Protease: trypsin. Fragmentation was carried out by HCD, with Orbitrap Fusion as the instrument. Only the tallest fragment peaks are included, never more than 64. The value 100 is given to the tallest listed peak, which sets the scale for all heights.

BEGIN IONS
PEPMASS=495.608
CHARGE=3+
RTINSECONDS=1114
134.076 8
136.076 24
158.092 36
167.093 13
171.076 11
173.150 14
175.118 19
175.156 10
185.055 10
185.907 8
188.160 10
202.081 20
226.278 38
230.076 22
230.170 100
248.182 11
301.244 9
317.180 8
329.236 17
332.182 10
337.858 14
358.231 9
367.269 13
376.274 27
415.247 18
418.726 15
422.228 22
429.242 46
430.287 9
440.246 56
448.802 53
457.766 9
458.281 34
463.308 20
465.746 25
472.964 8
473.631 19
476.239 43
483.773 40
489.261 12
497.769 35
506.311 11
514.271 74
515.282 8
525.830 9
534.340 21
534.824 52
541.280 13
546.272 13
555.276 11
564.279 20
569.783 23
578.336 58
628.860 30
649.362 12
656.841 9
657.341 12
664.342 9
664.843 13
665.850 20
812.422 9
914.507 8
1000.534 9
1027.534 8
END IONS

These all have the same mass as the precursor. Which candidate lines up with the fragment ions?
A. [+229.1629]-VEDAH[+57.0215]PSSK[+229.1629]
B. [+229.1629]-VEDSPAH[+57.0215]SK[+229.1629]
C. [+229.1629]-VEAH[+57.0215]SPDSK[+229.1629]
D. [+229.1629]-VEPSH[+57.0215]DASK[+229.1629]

D, which is [+229.1629]-VEPSH[+57.0215]DASK[+229.1629]. Matching b and y ions: 7 for A, 7 for B, 8 for C and 13 for D.

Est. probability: 90%
Explained peaks: 230.170 [whole tag], 514.271 [y7^2], 476.239 [b6^2], 458.281 [b2], 376.274 [y1], 465.746 [y6^2], 569.783 [y8-H2O^2], 422.228 [y5^2], 534.340 [y3], 463.308 [y2], 329.236 [b1], 418.726 [b5^2], 546.272 [b8-H2O^2], 649.362 [y4], 555.276 [b8^2], 301.244 [a1], 430.287 [a2], 1027.534 [y7]